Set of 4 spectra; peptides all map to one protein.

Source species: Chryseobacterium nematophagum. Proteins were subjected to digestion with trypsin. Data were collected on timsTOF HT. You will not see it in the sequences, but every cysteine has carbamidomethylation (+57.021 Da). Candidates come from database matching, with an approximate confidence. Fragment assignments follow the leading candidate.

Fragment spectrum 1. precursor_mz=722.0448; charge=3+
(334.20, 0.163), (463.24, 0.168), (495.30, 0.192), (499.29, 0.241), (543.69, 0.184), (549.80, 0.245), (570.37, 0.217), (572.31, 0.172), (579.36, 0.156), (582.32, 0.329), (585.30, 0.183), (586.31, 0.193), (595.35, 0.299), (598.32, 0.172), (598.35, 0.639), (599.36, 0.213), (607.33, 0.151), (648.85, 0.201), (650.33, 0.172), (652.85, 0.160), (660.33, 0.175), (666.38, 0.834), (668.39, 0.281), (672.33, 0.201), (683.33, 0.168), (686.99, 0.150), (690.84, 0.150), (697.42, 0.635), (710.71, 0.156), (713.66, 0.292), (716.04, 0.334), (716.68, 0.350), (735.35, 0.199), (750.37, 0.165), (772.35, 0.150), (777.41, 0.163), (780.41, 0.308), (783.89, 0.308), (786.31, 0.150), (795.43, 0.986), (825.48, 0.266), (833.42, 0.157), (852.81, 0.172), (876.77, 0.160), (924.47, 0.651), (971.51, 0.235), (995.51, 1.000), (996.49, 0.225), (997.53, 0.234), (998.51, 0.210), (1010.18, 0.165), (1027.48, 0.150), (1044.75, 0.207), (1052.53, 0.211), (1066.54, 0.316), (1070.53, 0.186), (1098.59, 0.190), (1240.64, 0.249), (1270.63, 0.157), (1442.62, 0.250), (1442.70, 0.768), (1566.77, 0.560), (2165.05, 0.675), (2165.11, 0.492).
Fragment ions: 499.29 -> b5, 549.80 -> b12²⁺, 595.35 -> y5, 598.35 -> b6, 660.33 -> y20³⁺, 666.38 -> y6, 697.42 -> b7, 716.04 -> p-H2O³⁺, 777.41 -> y7-H2O, 783.89 -> y16²⁺, 795.43 -> y7, 825.48 -> b9, 833.42 -> y17²⁺, 924.47 -> y8, 995.51 -> y9, 997.53 -> b11, 1066.54 -> y10, 1098.59 -> b12, 1240.64 -> b14, 1566.77 -> y16
Likeliest peptide: GKDVVVVGAGDTAAEEATYLAK
ID confidence: 99%
Close rivals: none

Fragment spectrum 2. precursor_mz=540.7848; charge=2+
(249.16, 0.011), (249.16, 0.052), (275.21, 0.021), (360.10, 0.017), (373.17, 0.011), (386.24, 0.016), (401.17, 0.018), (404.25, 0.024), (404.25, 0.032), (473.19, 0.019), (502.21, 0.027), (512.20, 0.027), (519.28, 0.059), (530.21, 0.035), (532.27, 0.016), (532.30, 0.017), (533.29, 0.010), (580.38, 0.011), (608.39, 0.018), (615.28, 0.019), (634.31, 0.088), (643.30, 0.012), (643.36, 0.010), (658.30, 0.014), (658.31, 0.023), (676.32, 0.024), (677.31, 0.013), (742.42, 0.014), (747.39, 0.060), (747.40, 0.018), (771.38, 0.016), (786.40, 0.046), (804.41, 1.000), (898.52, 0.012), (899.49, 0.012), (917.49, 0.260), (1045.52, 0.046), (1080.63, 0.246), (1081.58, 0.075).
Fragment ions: 249.16 -> a2, 275.21 -> y2, 360.10 -> DDE internal, 373.17 -> DEK internal, 386.24 -> y3-H2O, 401.17 -> GLDD internal, 404.25 -> y3, 473.19 -> LDDE internal, 519.28 -> y4, 532.27 -> p-NH3²⁺, 634.31 -> y5, 677.31 -> b6, 747.39 -> y6, 786.40 -> y7-H2O, 804.41 -> y7, 899.49 -> y8-H2O, 917.49 -> y8
Likeliest peptide: YLGLDDEKK
ID confidence: 99%
Close rivals: none

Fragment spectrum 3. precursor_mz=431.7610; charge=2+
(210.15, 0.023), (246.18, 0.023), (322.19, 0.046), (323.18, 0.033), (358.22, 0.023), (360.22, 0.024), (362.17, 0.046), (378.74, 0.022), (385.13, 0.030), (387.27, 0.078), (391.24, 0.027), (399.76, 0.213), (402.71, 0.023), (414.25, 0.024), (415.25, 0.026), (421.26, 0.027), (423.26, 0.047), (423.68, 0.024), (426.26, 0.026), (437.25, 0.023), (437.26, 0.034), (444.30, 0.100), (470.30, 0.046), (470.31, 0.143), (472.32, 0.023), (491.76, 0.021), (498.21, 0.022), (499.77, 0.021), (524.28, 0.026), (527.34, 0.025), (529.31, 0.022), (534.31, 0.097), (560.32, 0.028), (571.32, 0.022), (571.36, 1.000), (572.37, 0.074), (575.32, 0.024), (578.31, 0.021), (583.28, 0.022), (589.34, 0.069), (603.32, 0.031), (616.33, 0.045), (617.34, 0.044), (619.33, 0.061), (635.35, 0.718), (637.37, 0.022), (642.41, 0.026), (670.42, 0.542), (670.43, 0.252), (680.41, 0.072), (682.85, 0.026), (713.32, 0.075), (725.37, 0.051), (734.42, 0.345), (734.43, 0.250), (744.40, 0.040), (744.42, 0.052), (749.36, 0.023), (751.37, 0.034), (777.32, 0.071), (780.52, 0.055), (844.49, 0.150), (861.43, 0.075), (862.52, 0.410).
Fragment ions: 387.27 -> y3, 470.31 -> y4-CH4SO, 534.31 -> y4, 571.32 -> b5-H2O, 571.36 -> y5-CH4SO, 589.34 -> b5, 617.34 -> y5-H2O, 635.35 -> y5, 670.43 -> y6-CH4SO, 734.42 -> y6, 862.52 -> p
Likeliest peptide: KVTM(ox)LVR
ID confidence: 99%
Close rivals: none

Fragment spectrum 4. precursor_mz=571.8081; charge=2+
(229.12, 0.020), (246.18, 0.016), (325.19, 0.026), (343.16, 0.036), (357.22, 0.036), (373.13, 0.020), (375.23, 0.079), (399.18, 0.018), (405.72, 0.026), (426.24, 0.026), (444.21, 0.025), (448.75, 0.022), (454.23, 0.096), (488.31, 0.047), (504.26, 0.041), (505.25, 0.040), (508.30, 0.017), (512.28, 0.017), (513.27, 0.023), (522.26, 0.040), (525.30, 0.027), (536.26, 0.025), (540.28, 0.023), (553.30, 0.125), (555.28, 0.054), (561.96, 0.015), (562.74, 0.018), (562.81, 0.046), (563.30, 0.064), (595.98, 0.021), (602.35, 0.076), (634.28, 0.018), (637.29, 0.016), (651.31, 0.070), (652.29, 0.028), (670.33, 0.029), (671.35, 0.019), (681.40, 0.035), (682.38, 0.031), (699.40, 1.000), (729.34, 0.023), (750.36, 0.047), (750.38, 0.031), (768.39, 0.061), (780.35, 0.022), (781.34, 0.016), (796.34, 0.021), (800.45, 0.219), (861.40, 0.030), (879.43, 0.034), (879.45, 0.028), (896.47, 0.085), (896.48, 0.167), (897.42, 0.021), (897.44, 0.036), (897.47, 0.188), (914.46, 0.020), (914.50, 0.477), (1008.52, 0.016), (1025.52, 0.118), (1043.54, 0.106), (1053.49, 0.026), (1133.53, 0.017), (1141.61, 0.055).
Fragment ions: 229.12 -> b2, 246.18 -> y2, 325.19 -> PNI internal, 343.16 -> b3, 357.22 -> y3-H2O, 375.23 -> y3, 426.24 -> TPNI internal, 444.21 -> b4, 448.75 -> y8-H2O²⁺, 488.31 -> y4, 513.27 -> y9-H2O²⁺, 522.26 -> y9²⁺, 553.30 -> PNIEV internal, 562.81 -> p-H2O²⁺, 563.30 -> p-NH3²⁺, 602.35 -> y5, 637.29 -> b6-H2O, 681.40 -> y6-H2O, 682.38 -> y6-NH3, 699.40 -> y6, 750.38 -> b7-H2O, 768.39 -> b7, 800.45 -> y7, 879.43 -> b8-H2O, 896.48 -> y8-H2O, 897.44 -> b8, 897.47 -> y8-NH3, 914.50 -> y8, 1025.52 -> y9-H2O, 1043.54 -> y9
Likeliest peptide: VENTPNIEVK
ID confidence: 99%
Close rivals: none

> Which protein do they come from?
Thioredoxin reductase (trxB, A0A3M7TGU9).

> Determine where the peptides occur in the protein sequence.
YLGLDDEKK (121-129), GKDVVVVGAGDTAAEEATYLAK (148-169), KVTMLVR (173-179), VENTPNIEVK (193-202).

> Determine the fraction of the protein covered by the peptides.
Residue count: 48 covered of 313 total (15%).